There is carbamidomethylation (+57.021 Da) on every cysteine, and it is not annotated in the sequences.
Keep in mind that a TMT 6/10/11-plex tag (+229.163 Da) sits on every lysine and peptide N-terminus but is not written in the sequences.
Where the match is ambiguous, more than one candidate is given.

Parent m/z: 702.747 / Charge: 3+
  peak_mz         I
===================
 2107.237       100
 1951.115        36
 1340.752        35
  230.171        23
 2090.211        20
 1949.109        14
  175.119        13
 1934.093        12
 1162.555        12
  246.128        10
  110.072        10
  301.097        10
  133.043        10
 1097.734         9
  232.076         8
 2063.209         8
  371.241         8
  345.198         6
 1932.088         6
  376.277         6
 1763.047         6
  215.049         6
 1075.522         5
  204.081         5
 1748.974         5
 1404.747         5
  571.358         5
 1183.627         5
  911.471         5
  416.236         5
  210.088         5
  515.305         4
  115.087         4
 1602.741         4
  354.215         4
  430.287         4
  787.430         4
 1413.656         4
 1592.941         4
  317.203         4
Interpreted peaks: 110.072 = imm(H), 230.171 = cleaved tag, 317.203 = a_1+, 345.198 = b_1+, 376.277 = y_1+, 416.236 = b_2+, 515.305 = b_3+, 1097.734 = y_5+
Proposed peptide: DAVTYTEHAKRK [0.90]
Calculated mass: 2105.2202 Da
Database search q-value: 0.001
Protein match: Histone H4 (H4C1, P62805)

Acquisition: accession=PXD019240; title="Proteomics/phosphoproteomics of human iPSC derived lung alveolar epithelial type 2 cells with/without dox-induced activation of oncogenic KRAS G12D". The material is from Homo sapiens. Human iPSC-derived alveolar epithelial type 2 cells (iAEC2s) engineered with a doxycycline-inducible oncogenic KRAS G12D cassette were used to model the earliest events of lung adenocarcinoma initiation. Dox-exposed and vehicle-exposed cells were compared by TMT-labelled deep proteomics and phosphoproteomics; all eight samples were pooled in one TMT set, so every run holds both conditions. Enzyme used for proteolysis: trypsin. Acquired on Q Exactive HF-X. The software merged each recognised isotope cluster into one peak at charge 1.